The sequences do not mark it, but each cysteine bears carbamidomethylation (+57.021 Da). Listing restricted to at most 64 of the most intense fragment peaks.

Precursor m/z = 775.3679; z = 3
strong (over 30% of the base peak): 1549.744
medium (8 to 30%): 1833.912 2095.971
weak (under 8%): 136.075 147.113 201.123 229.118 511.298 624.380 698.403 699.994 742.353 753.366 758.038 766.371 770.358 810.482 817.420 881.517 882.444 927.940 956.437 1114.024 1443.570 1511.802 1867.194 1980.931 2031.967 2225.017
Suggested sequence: VEDM[+15.9949]AELTCLNEASVLHNLK, carrying a sodium ion in place of a proton (+21.982 Da) at an undetermined site
Estimated probability: 90%
Neutral mass: 2323.082 Da
Marked peaks: {"y1+": 147.113, "y4+": 511.298, "y5+": 624.380, "y7+": 810.482, "y8+": 881.517, "y14++": 817.420, "y16+": 1833.912, "y17+": 1980.931, "y18+": 2095.971, "y19+": 2225.017, "b2+": 229.118, "b12+": 1443.570, "y18-CH4SO+": 2031.967, "a2+": 201.123}

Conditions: Biological source: Mus musculus. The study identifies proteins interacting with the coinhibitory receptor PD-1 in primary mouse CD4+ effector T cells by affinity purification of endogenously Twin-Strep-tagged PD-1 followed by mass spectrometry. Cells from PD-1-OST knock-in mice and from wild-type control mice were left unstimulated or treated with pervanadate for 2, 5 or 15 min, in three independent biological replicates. Experimental condition: material: CD4+ effector T cells; extract: Strep-Tactin affinity purification of PD-1 complexes. Cleaved with trypsin. Tandem mass spectra were obtained on Orbitrap Fusion Lumos. Note that fragments of known charge are reported as if singly charged.